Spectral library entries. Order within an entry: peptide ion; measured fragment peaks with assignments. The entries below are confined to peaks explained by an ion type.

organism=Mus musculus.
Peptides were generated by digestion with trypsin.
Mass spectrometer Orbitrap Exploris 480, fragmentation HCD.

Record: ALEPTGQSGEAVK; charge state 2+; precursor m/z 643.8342
1. [129.102 8] y1-H2O
2. [147.113 11] y1
3. [157.134 60] a2
4. [185.129 59] b2
5. [314.173 6] b3
6. [487.252 73] y10²⁺
7. [590.317 17] y6
8. [758.377 11] y8-NH3
9. [775.393 23] y8
10. [876.442 20] y9
11. [973.496 100] y10
12. [1084.532 6] y11-H2O
13. [1102.533 14] y11
How sure: 99%

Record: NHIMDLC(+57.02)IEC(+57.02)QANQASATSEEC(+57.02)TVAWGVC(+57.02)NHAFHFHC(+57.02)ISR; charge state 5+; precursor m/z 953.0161
1. [133.043 27] Imm-C(cam)
2. [243.109 16] internal-NQ
3. [252.110 19] b2
4. [289.097 15] internal-C(+57.02)Q
5. [314.148 15] internal-QAN
6. [365.193 17] b3
7. [442.693 13] b7²⁺
8. [499.235 12] b8²⁺
9. [563.754 16] b9²⁺
10. [611.264 16] b5
11. [724.344 35] b6
12. [743.316 22] b12²⁺
13. [793.353 26] y12²⁺
14. [842.877 13] y13²⁺
15. [855.861 14] b14-NH3²⁺
16. [864.371 33] b14²⁺
17. [871.396 83] y14²⁺
18. [884.373 44] b7
19. [935.738 13] y23³⁺
20. [949.421 13] p-H2O⁵⁺
21. [956.434 11] y7
22. [964.434 76] y15²⁺
23. [988.438 25] y25³⁺
24. [997.455 40] b8
25. [999.955 100] y16²⁺
26. [1012.122 14] y26³⁺
27. [1012.450 37] y26³⁺+i
28. [1049.478 48] y17²⁺
29. [1100.021 33] y18²⁺
30. [1126.501 47] b9
31. [1180.020 28] y19²⁺
32. [1244.555 31] y20²⁺
33. [1309.064 13] y21²⁺
34. [1352.586 37] y22²⁺
35. [1403.108 20] y23²⁺
36. [1482.145 18] y25²⁺
37. [1517.668 13] y26²⁺
How sure: 99%